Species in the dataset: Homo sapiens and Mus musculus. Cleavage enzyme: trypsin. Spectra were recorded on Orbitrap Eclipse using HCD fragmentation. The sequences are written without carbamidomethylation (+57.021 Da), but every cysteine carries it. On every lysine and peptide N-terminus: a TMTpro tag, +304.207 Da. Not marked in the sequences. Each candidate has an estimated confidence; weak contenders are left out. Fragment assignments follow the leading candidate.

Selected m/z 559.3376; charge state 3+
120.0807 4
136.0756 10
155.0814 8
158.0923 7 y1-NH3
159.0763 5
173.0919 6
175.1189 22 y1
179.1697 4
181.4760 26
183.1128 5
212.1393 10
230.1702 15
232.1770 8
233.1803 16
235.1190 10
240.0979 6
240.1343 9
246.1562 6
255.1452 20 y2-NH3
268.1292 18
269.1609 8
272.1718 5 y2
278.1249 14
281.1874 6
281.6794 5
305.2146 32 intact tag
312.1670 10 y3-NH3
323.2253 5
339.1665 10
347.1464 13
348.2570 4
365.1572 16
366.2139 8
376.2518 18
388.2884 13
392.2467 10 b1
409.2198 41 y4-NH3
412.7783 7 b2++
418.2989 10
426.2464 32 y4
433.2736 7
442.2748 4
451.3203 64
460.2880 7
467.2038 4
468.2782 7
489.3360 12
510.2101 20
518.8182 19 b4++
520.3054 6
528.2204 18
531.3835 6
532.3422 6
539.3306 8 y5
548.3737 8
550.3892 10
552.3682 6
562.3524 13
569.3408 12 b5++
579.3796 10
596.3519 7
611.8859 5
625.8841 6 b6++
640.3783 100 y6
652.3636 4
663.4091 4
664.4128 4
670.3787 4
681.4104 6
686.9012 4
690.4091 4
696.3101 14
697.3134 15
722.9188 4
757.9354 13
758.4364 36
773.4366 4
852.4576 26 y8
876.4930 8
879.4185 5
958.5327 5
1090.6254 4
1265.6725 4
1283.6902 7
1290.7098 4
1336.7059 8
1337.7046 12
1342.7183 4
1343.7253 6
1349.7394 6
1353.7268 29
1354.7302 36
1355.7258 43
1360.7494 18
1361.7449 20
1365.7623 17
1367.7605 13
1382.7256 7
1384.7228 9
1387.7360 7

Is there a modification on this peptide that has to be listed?
No modifications to list.

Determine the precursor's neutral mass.
1674.991 Da, i.e. (m/z − 1.00728) × 3.

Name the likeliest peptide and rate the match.
SKPDTLPGPR [99%]